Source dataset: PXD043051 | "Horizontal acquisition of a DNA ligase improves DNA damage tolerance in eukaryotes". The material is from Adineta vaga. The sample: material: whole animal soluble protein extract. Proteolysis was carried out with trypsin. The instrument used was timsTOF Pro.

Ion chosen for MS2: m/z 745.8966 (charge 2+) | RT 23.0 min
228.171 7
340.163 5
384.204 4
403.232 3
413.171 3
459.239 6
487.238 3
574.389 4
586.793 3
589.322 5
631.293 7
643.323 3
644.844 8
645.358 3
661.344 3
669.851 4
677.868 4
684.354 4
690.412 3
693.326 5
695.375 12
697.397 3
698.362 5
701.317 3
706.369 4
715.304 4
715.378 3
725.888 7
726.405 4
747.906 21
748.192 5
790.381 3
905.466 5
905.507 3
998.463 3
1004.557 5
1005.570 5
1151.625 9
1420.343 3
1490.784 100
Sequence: TTHFVTDDSIVKK
Certainty: 99%
Alternatives: -
Modified residues: none
Formula: C66H107N17O22
Theoretical neutral mass: 1489.7777 Da
Bond coverage: 6 of 12
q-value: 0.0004
Neutral mass: 1489.779 Da
Order not fixed by the main ion series: T6-D8, S9-K13
Matched peaks: b3 340.16, b4 487.24, y5 574.39, y11(2+) 644.84, y12(2+) 695.38, y8 905.51, y9 1004.56, y10 1151.63, parent 1490.78